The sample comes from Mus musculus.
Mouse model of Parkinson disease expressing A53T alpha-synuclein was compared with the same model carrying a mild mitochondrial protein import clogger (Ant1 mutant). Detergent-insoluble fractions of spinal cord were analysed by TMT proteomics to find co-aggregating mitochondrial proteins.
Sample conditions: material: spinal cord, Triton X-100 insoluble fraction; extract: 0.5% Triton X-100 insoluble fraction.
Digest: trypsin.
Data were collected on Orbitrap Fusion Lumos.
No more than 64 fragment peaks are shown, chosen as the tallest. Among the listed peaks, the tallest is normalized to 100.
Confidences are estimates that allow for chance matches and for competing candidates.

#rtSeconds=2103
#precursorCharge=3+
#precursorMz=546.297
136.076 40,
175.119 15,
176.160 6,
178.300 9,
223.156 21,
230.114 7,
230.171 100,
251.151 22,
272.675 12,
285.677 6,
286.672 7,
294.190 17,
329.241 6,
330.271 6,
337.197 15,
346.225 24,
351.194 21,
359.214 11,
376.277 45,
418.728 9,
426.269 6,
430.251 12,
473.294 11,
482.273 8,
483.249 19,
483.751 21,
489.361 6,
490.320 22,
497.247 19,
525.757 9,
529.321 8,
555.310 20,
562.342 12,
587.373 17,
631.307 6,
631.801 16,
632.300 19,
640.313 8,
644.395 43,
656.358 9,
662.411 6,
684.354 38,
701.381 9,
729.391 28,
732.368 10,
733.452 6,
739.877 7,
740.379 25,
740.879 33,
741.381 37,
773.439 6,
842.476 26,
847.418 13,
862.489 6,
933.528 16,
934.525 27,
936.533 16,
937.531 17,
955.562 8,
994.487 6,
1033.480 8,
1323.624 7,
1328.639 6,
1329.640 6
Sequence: (+229.16)-GREEYEGPNK(+229.16)
Posterior probability: 0.99
PTMs: a TMT 6/10/11-plex tag on the N-terminus and a TMT 6/10/11-plex tag on K10 | Molecular formula: C65[13C]8H115N17[15N]2O23 | Monoisotopic mass: 1635.8622 Da | Intensity explained: 44% | Bond coverage: 7 of 9 | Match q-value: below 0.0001 | Protein: Splicing factor, proline- and glutamine-rich (Sfpq, Q8VIJ6)
Fragment matches: 230.171: whole tag; 376.277: y1; 644.395: y4; 136.076: imm. Y; 684.354: b4-NH3; 490.320: y2; 351.194: b4²⁺; 555.310: b3-NH3; 497.247: b6²⁺; 294.190: y3²⁺; 587.373: y3; 847.418: b5-NH3; 473.294: y2-NH3; 701.381: b4; 525.757: b7²⁺; 1033.480: b7-NH3; 286.672: b3²⁺; 773.439: y5; 426.269: b2-NH3; 285.677: y3-NH3²⁺; 631.307: b9²⁺